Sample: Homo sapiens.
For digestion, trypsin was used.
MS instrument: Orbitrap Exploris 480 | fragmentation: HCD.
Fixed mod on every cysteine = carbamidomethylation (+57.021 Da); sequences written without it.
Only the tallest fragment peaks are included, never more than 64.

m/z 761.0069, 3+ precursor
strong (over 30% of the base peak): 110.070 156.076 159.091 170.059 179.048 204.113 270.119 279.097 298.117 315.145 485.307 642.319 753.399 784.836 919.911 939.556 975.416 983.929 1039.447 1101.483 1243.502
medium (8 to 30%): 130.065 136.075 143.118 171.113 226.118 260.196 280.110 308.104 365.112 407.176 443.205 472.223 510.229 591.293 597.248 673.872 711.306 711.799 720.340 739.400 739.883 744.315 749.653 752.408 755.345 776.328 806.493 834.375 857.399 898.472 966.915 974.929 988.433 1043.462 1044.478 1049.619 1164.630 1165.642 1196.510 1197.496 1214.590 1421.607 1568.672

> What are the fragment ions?
156.076,y1 +H
270.119,y2 +N
407.176,y3 +H
591.293,y5 +AL
720.340,y6 +E
857.399,y7 +H
988.433,y8 +M
1421.607,y12
711.306,y12^2+
1568.672,y13 +F
784.836,y13^2+
834.375,y14^2+ +V
919.911,y16^2+ +GN
983.929,y17^2+ +Q
315.145,b2 +WQ
443.205,b3 +Q
776.328,y13-17^2+
974.929,y17-18^2+
975.416,y17-17^2+
1039.447,y18-17^2+
298.117,b2-17
597.248,b5-17
755.345,p-17^3+
110.070,immonium H
159.091,immonium W

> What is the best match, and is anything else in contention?
WQQGNVFSCSVMHEALHNH
Posterior probability: 0.99
Could also be: none in contention

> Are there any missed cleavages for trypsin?
None were missed.

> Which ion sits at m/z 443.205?
Identity of m/z 443.205: b3 - the first 3 residues (WQQ), charge 1+.

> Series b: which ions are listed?
b2 and b3.

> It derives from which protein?
Immunoglobulin gamma-1 heavy chain (P0DOX5), residues 419 to 437; it is shared, with other genes numbering 2.